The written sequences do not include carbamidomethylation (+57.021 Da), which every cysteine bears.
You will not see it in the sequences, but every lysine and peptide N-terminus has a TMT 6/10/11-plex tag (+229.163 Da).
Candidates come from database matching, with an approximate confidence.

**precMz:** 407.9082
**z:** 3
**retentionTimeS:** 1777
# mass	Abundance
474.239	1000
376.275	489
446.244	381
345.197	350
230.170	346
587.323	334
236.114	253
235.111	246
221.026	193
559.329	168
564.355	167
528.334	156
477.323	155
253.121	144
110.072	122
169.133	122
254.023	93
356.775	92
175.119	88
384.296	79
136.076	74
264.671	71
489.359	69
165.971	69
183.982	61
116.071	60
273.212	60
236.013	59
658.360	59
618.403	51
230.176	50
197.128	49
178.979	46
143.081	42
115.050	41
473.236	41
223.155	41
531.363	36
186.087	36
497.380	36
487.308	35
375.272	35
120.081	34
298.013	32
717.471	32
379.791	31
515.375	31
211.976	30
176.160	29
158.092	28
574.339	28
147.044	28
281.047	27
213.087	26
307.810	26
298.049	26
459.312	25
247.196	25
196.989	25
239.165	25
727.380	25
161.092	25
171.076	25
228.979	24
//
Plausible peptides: {"DELASTK": "near certain, 99%"}
Bond coverage: 6 of 6; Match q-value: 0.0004; From protein: B-cell receptor-associated protein 31 (BCAP31, P51572); Location: 193-199; Species: Homo sapiens
Fragment matches:
intact tag	230.170
y2++	239.165
b1	345.197
y1	376.275
a2	446.244
y2-H2O	459.312
b2	474.239
y2	477.323
a3	559.329
y3	564.355
b3	587.323
b4	658.360
b5-H2O	727.380

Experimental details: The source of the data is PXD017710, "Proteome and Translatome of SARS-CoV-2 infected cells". Species of origin: Homo sapiens. Recorded for this sample: run type: fraction series; material: cells; fraction: 2. Proteolytic enzyme: trypsin. Instrument = Q Exactive HF; fragmentation = HCD.